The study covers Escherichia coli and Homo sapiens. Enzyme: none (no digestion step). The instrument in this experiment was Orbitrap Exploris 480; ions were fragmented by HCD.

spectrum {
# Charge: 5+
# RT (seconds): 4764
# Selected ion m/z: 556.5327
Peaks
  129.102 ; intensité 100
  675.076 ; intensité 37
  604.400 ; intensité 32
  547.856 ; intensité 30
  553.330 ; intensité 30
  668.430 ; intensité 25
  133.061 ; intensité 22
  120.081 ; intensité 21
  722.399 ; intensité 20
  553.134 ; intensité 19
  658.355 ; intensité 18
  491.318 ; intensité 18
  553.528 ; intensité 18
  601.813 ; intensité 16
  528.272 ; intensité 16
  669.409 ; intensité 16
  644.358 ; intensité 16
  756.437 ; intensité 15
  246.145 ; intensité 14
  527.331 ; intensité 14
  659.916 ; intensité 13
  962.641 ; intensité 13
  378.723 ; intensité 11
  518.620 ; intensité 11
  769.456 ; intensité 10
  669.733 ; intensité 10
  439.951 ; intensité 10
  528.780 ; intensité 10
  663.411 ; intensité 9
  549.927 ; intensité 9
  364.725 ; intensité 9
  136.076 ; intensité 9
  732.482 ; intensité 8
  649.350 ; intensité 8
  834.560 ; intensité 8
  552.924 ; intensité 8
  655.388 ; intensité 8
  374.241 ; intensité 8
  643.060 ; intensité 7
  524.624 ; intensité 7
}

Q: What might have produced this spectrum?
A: [+42.0106]-SLRKQTPSDFLKQIIGRPVVVKLN
Match probability: 0.99
Other candidates: none

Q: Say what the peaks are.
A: [(133.06, "y1"), (246.15, "y2"), (374.24, "y3"), (491.32, "y9^2"), (547.86, "y10^2"), (604.40, "y11^2"), (668.43, "y12^2"), (732.48, "y13^2"), (675.08, "y18^3"), (527.33, "b4"), (655.39, "b5"), (756.44, "b6"), (378.72, "b6^2"), (601.81, "b10^2"), (658.36, "b11^2"), (722.40, "b12^2"), (524.62, "b13^3"), (769.46, "b20^3"), (659.92, "y12-NH3^2"), (649.35, "b11-H2O^2"), (553.13, "precursor-NH3^5"), (120.08, "imm F"), (553.33, "precursor-NH3^5 iso1"), (553.53, "precursor-NH3^5 iso2")]